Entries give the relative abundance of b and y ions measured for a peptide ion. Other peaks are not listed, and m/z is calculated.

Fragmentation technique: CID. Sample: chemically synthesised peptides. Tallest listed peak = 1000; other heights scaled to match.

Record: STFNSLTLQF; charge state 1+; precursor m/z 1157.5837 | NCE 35
m/z 336.155 (10) <b3>
m/z 407.229 (16) <y3>
m/z 450.198 (43) <b4>
m/z 508.277 (88) <y4>
m/z 537.230 (22) <b5>
m/z 621.361 (72) <y5>
m/z 650.314 (188) <b6>
m/z 708.393 (63) <y6>
m/z 751.362 (229) <b7>
m/z 822.436 (83) <y7>
m/z 864.446 (715) <b8>
m/z 969.504 (91) <y8>
m/z 992.505 (1000) <b9>
m/z 1070.552 (9) <y9>

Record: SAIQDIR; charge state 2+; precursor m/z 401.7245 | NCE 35
m/z 159.076 (140) <b2>
m/z 175.119 (60) <y1>
m/z 266.148 (3) <y4²⁺>
m/z 272.160 (220) <b3>
m/z 288.203 (446) <y2>
m/z 322.690 (1000) <y5²⁺>
m/z 358.208 (77) <y6²⁺>
m/z 515.246 (166) <b5>
m/z 531.289 (620) <y4>
m/z 628.330 (34) <b6>
m/z 644.373 (389) <y5>
m/z 715.410 (17) <y6>

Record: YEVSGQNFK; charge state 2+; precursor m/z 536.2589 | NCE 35
m/z 268.645 (2) <y4²⁺>
m/z 293.113 (654) <b2>
m/z 294.181 (47) <y2>
m/z 340.672 (3) <y6²⁺>
m/z 390.206 (31) <y7²⁺>
m/z 392.182 (178) <b3>
m/z 408.224 (30) <y3>
m/z 454.727 (4) <y8²⁺>
m/z 479.214 (73) <b4>
m/z 593.304 (165) <y5>
m/z 664.294 (17) <b6>
m/z 680.336 (572) <y6>
m/z 778.337 (14) <b7>
m/z 779.405 (1000) <y7>
m/z 908.447 (40) <y8>
m/z 925.405 (16) <b8>

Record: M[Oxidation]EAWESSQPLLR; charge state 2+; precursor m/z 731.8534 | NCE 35
m/z 277.085 (132) <b2>
m/z 288.203 (49) <y2>
m/z 348.122 (281) <b3>
m/z 357.219 (2) <y6²⁺>
m/z 401.287 (15) <y3>
m/z 498.340 (1000) <y4>
m/z 534.202 (185) <b4>
m/z 558.296 (15) <y9²⁺>
m/z 593.814 (15) <y10²⁺>
m/z 626.398 (159) <y5>
m/z 658.336 (12) <y11²⁺>
m/z 663.244 (281) <b5>
m/z 713.430 (289) <y6>
m/z 750.276 (68) <b6>
m/z 800.462 (488) <y7>
m/z 837.308 (52) <b7>
m/z 929.505 (548) <y8>
m/z 965.367 (409) <b8>
m/z 1062.420 (8) <b9>
m/z 1115.584 (474) <y9>
m/z 1175.504 (32) <b10>
m/z 1186.621 (180) <y10>
m/z 1288.588 (120) <b11>
m/z 1315.664 (6) <y11>

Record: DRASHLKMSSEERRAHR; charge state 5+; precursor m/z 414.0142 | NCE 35
m/z 156.593 (3) <y2²⁺>
m/z 172.090 (3) <b3²⁺>
m/z 175.119 (156) <y1>
m/z 180.444 (3) <y4³⁺>
m/z 192.111 (6) <y3²⁺>
m/z 232.477 (190) <y5³⁺>
m/z 270.152 (313) <b7³⁺>
m/z 270.162 (313) <y4²⁺>
m/z 272.135 (21) <b2>
m/z 275.491 (1000) <y6³⁺>
m/z 284.135 (82) <b5²⁺>
m/z 312.178 (60) <y2>
m/z 313.832 (9) <b8³⁺>
m/z 340.677 (30) <b6²⁺>
m/z 343.172 (39) <b3>
m/z 347.516 (56) <y8³⁺>
m/z 348.212 (71) <y5²⁺>
m/z 371.854 (47) <b10³⁺>
m/z 383.215 (67) <y3>
m/z 404.725 (133) <b7²⁺>
m/z 412.734 (1) <y6²⁺>
m/z 414.868 (2) <b11³⁺>
m/z 420.207 (200) <y10³⁺>
m/z 430.204 (57) <b4>
m/z 462.905 (181) <y11³⁺>
m/z 477.255 (21) <y7²⁺>
m/z 500.600 (324) <y12³⁺>
m/z 509.916 (18) <b13³⁺>
m/z 520.771 (30) <y8²⁺>
m/z 539.316 (26) <y4>
m/z 546.286 (16) <y13³⁺>
m/z 557.277 (12) <b10²⁺>
m/z 564.287 (94) <y9²⁺>
m/z 567.263 (201) <b5>
m/z 575.297 (11) <y14³⁺>
m/z 585.629 (12) <b15³⁺>
m/z 598.976 (39) <y15³⁺>
m/z 621.798 (334) <b11²⁺>
m/z 629.807 (88) <y10²⁺>
m/z 631.315 (22) <b16³⁺>
m/z 680.347 (68) <b6>
m/z 686.320 (52) <b12²⁺>
m/z 695.417 (3) <y5>
m/z 750.397 (1) <y12²⁺>
m/z 764.370 (1) <b13²⁺>
m/z 808.442 (5) <b7>
m/z 824.460 (1) <y6>
m/z 842.421 (1) <b14²⁺>
m/z 897.961 (1) <y15²⁺>
m/z 939.483 (2) <b8>
m/z 953.502 (2) <y7>
m/z 1026.515 (1) <b9>

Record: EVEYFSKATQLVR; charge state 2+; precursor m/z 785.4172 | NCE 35
m/z 229.118 (19) <b2>
m/z 274.187 (42) <y2>
m/z 344.211 (2) <y6²⁺>
m/z 358.161 (105) <b3>
m/z 387.271 (71) <y3>
m/z 408.259 (20) <y7²⁺>
m/z 442.213 (13) <b7²⁺>
m/z 451.775 (68) <y8²⁺>
m/z 515.330 (132) <y4>
m/z 521.224 (59) <b4>
m/z 525.309 (95) <y9²⁺>
m/z 528.256 (6) <b9²⁺>
m/z 592.285 (9) <b10²⁺>
m/z 606.840 (563) <y10²⁺>
m/z 616.378 (406) <y5>
m/z 648.827 (9) <b11²⁺>
m/z 668.293 (56) <b5>
m/z 671.362 (509) <y11²⁺>
m/z 687.415 (906) <y6>
m/z 698.361 (13) <b12²⁺>
m/z 720.896 (256) <y12²⁺>
m/z 755.325 (77) <b6>
m/z 815.510 (382) <y7>
m/z 883.420 (30) <b7>
m/z 902.542 (1000) <y8>
m/z 954.457 (94) <b8>
m/z 1049.610 (638) <y9>
m/z 1055.504 (34) <b9>
m/z 1183.563 (22) <b10>
m/z 1212.674 (356) <y10>
m/z 1296.647 (24) <b11>
m/z 1341.716 (101) <y11>
m/z 1395.715 (52) <b12>
m/z 1440.785 (1) <y12>

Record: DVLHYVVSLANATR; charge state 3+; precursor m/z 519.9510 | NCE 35
m/z 174.106 (2) <y3²⁺>
m/z 175.119 (28) <y1>
m/z 215.103 (11) <b2>
m/z 231.127 (17) <y4²⁺>
m/z 233.126 (1) <b4²⁺>
m/z 266.646 (58) <y5²⁺>
m/z 276.167 (149) <y2>
m/z 314.658 (24) <b5²⁺>
m/z 323.188 (83) <y6²⁺>
m/z 328.187 (2) <b3>
m/z 347.204 (143) <y3>
m/z 364.192 (50) <b6²⁺>
m/z 366.704 (252) <y7²⁺>
m/z 413.727 (202) <b7²⁺>
m/z 416.238 (91) <y8²⁺>
m/z 457.243 (233) <b8²⁺>
m/z 461.247 (1000) <y4>
m/z 465.246 (7) <b4>
m/z 465.772 (7) <y9²⁺>
m/z 513.785 (1) <b9²⁺>
m/z 532.284 (868) <y5>
m/z 547.304 (1) <y10²⁺>
m/z 549.303 (601) <b10²⁺>
m/z 606.325 (134) <b11²⁺>
m/z 615.833 (5) <y11²⁺>
m/z 628.309 (26) <b5>
m/z 641.843 (330) <b12²⁺>
m/z 645.368 (98) <y6>
m/z 672.375 (72) <y12²⁺>
m/z 692.367 (91) <b13²⁺>
m/z 721.909 (3) <y13²⁺>
m/z 727.377 (151) <b6>
m/z 732.400 (200) <y7>
m/z 826.446 (219) <b7>
m/z 831.468 (21) <y8>
m/z 913.478 (177) <b8>
m/z 1026.562 (27) <b9>
m/z 1093.600 (1) <y10>
m/z 1097.599 (16) <b10>

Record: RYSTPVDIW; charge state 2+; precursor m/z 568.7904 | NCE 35
m/z 205.097 (338) <y1>
m/z 303.156 (5) <b5²⁺>
m/z 318.181 (88) <y2>
m/z 320.172 (6) <b2>
m/z 352.690 (10) <b6²⁺>
m/z 407.204 (12) <b3>
m/z 410.203 (81) <b7²⁺>
m/z 433.208 (41) <y3>
m/z 466.745 (500) <b8²⁺>
m/z 508.251 (130) <b4>
m/z 605.304 (5) <b5>
m/z 629.329 (101) <y5>
m/z 704.373 (101) <b6>
m/z 730.377 (8) <y6>
m/z 817.409 (5) <y7>
m/z 819.400 (260) <b7>
m/z 932.484 (1000) <b8>
m/z 980.472 (1) <y8>

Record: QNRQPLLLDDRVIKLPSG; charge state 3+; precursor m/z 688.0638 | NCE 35
m/z 200.109 (2) <b3²⁺>
m/z 243.109 (14) <b2>
m/z 251.155 (3) <y5²⁺>
m/z 260.124 (241) <y3>
m/z 264.138 (6) <b4²⁺>
m/z 357.231 (16) <y7²⁺>
m/z 369.206 (31) <b6²⁺>
m/z 373.208 (55) <y4>
m/z 399.210 (24) <b3>
m/z 435.282 (147) <y8²⁺>
m/z 482.290 (27) <b8²⁺>
m/z 492.795 (480) <y9²⁺>
m/z 501.303 (70) <y5>
m/z 527.268 (69) <b4>
m/z 550.309 (35) <y10²⁺>
m/z 597.317 (32) <b10²⁺>
m/z 606.851 (81) <y11²⁺>
m/z 614.387 (40) <y6>
m/z 663.393 (151) <y12²⁺>
m/z 675.368 (56) <b11²⁺>
m/z 713.456 (23) <y7>
m/z 724.902 (33) <b12²⁺>
m/z 737.405 (37) <b6>
m/z 768.461 (39) <y14²⁺>
m/z 781.444 (216) <b13²⁺>
m/z 832.491 (41) <y15²⁺>
m/z 845.492 (474) <b14²⁺>
m/z 850.489 (41) <b7>
m/z 869.557 (22) <y8>
m/z 902.034 (1000) <b15²⁺>
m/z 910.541 (15) <y16²⁺>
m/z 950.560 (15) <b16²⁺>
m/z 963.573 (51) <b8>
m/z 967.563 (12) <y17²⁺>
m/z 984.584 (11) <y9>
m/z 994.076 (6) <b17²⁺>
m/z 1078.600 (276) <b9>
m/z 1099.611 (14) <y10>
m/z 1193.627 (57) <b10>
m/z 1212.695 (8) <y11>
m/z 1325.779 (1) <y12>
m/z 1448.797 (1) <b12>
m/z 1561.881 (1) <b13>

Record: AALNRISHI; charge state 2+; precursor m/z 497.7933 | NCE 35
m/z 143.081 (3) <b2>
m/z 235.142 (7) <y4²⁺>
m/z 256.166 (16) <b3>
m/z 263.658 (2) <b5²⁺>
m/z 269.161 (133) <y2>
m/z 320.200 (5) <b6²⁺>
m/z 356.193 (113) <y3>
m/z 370.208 (53) <b4>
m/z 370.214 (53) <y6²⁺>
m/z 426.756 (297) <y7²⁺>
m/z 432.246 (1000) <b8²⁺>
m/z 462.275 (106) <y8²⁺>
m/z 469.277 (56) <y4>
m/z 526.310 (104) <b5>
m/z 625.378 (38) <y5>
m/z 639.394 (236) <b6>
m/z 726.426 (349) <b7>
m/z 739.421 (127) <y6>
m/z 852.505 (73) <y7>
m/z 863.485 (103) <b8>
m/z 923.542 (5) <y8>

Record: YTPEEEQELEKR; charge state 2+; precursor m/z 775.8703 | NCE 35
m/z 265.118 (7) <b2>
m/z 303.214 (23) <y2>
m/z 362.171 (1) <b3>
m/z 432.257 (14) <y3>
m/z 466.246 (1) <y7²⁺>
m/z 491.214 (2) <b4>
m/z 530.767 (28) <y8²⁺>
m/z 545.341 (20) <y4>
m/z 595.288 (10) <y9²⁺>
m/z 620.256 (4) <b5>
m/z 643.815 (1000) <y10²⁺>
m/z 674.383 (20) <y5>
m/z 694.339 (42) <y11²⁺>
m/z 749.299 (9) <b6>
m/z 802.442 (29) <y6>
m/z 877.357 (3) <b7>
m/z 931.484 (33) <y7>
m/z 1006.400 (5) <b8>
m/z 1060.527 (39) <y8>
m/z 1119.484 (5) <b9>
m/z 1189.570 (8) <y9>
m/z 1248.527 (12) <b10>
m/z 1286.622 (68) <y10>
m/z 1376.622 (2) <b11>
m/z 1387.670 (1) <y11>